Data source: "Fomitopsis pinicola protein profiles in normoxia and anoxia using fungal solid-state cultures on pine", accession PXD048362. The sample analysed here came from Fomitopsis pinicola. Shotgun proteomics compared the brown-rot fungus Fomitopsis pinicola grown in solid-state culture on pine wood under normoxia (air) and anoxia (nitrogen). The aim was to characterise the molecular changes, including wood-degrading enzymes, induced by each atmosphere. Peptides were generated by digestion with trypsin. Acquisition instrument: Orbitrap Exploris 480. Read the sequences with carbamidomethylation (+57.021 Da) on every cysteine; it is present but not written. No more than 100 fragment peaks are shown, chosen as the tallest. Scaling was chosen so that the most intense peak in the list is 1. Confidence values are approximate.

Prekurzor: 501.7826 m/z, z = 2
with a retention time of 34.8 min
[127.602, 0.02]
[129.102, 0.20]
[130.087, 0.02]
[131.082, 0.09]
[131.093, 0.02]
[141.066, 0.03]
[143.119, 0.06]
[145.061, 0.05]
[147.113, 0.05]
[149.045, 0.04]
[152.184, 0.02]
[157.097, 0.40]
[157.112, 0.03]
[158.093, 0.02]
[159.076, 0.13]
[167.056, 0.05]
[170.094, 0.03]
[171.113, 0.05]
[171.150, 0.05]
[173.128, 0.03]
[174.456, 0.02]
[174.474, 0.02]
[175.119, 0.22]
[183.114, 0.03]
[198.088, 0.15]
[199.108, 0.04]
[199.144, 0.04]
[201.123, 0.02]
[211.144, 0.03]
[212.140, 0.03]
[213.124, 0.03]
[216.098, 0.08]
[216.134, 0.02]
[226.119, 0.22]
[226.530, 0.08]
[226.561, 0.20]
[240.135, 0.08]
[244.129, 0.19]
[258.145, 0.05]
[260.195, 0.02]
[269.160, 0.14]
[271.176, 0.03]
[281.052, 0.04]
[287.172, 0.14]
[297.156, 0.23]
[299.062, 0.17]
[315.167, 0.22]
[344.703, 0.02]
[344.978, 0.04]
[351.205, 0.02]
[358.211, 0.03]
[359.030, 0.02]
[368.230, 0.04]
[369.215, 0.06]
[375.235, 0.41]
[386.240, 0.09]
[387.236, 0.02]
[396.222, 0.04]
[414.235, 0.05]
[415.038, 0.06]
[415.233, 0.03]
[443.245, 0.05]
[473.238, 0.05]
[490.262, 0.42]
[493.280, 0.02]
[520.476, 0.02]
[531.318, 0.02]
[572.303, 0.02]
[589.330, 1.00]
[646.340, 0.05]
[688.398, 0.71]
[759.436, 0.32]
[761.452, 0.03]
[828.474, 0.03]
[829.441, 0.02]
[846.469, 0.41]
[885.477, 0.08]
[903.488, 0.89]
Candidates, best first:
* VGSAVVDSLR [high, 99%]
Modifications: none
Calculated monoisotopic mass: 1001.5506 Da
Share of listed intensity explained: 83%
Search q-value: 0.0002
What each peak is: 175.119 = y1 | 375.235 = y3 | 490.262 = y4 | 589.330 = y5 | 688.398 = y6 | 344.703 = y6^2+ | 759.436 = y7 | 846.469 = y8 | 903.488 = y9 | 157.097 = b2 | 244.129 = b3 | 315.167 = b4 | 414.235 = b5 | 158.093 = y1-NH3 | 271.176 = y2-NH3 | 358.211 = y3-NH3 | 473.238 = y4-NH3 | 572.303 = y5-NH3 | 829.441 = y8-NH3 | 885.477 = y9-H2O | 443.245 = y9-H2O^2+ | 226.119 = b3-H2O | 297.156 = b4-H2O | 396.222 = b5-H2O | 129.102 = a2 | 216.134 = a3 | 287.172 = a4 | 386.240 = a5 | 131.082 = internal-SA-CO | 141.066 = internal-SA-H2O | 143.119 = internal-AV-CO | 145.061 = internal-GS | 159.076 = internal-SA | 171.113 = internal-AV | 171.150 = internal-VV-CO | 173.128 = internal-SL-CO | 183.114 = internal-SL-H2O | 198.088 = internal-GSA-H2O | 199.144 = internal-VV | 201.123 = internal-SL | 216.098 = internal-GSA | 240.135 = internal-SAV-H2O | 258.145 = internal-SAV